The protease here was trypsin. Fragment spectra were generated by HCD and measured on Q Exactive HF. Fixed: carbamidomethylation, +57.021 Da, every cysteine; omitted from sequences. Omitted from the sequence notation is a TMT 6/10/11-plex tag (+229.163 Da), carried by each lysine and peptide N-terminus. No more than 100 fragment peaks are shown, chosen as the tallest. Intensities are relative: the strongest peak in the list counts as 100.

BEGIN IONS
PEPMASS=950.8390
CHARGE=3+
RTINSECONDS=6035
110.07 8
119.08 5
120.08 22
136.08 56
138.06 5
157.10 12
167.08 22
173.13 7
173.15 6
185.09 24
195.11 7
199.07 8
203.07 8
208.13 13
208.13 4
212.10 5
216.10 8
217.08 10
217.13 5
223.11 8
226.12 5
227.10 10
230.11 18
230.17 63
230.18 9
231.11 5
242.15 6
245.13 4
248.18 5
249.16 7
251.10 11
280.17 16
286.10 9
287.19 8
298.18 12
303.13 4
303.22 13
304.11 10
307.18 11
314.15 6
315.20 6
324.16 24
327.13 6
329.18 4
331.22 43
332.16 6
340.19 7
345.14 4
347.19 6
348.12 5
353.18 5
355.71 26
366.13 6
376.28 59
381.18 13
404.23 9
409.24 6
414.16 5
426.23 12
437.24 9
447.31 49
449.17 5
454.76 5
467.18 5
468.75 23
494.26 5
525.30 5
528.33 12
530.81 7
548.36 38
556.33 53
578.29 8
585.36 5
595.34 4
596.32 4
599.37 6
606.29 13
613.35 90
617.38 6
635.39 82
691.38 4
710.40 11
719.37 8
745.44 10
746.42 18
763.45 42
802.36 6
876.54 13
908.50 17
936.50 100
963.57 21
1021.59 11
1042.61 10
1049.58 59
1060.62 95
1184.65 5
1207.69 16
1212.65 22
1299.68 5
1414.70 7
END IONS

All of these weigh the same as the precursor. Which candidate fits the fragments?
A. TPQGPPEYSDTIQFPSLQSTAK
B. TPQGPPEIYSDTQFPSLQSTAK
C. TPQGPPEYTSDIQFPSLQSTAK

Selected: B, TPQGPPEIYSDTQFPSLQSTAK.

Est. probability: 99%
Assignments: 936.50: b7 | 1060.62: y8 | 613.35: b4 | 635.39: y4 | 230.17: intact tag | 376.28: y1 | 1049.58: b8 | 136.08: immonium Y | 556.33: b3 | 447.31: y2 | 331.22: b1 | 763.45: y5 | 548.36: y3 | 185.09: internal-PS | 324.16: internal-PPE | 120.08: immonium F | 167.08: internal-PS-H2O | 1212.65: b9 | 963.57: y7 | 746.42: y5-NH3 | 230.11: internal-TQ | 908.50: a7 | 280.17: internal-PSL-H2O | 1207.69: y9 | 381.18: internal-GPPE | 303.22: a1 | 876.54: y6 | 606.29: internal-PQGPPE | 426.23: internal-PSLQ | 157.10: internal-PS-CO | 528.33: a3 | 298.18: internal-PSL | 710.40: b5 | 1021.59: a8 | 251.10: internal-YS | 304.11: internal-SDT | 745.44: y5-H2O | 227.10: internal-PE | 217.08: internal-DT | 1042.61: y8-H2O | 286.10: internal-SDT-H2O | 437.24: internal-PPEI | 199.07: internal-DT-H2O | 203.07: internal-SD | 223.11: internal-YS-CO | 216.10: internal-QS | 530.81: y8++ | 340.19: internal-PEI | 1414.70: b11 | 195.11: internal-PP | 314.15: internal-FPS-H2O | 242.15: internal-LQ | 327.13: internal-DTQ-H2O | 332.16: internal-FPS | 617.38: y4-H2O | 366.13: internal-YSD | 585.36: a4 | 212.10: internal-TQ-H2O | 348.12: internal-YSD-H2O | 1299.68: b10 | 226.12: internal-PQ | 217.13: internal-FP-CO | 1184.65: a9 | 467.18: internal-YSDT | 245.13: internal-FP | 596.32: b4-NH3 | 595.34: b4-H2O | 345.14: internal-DTQ | 329.18: internal-SLQ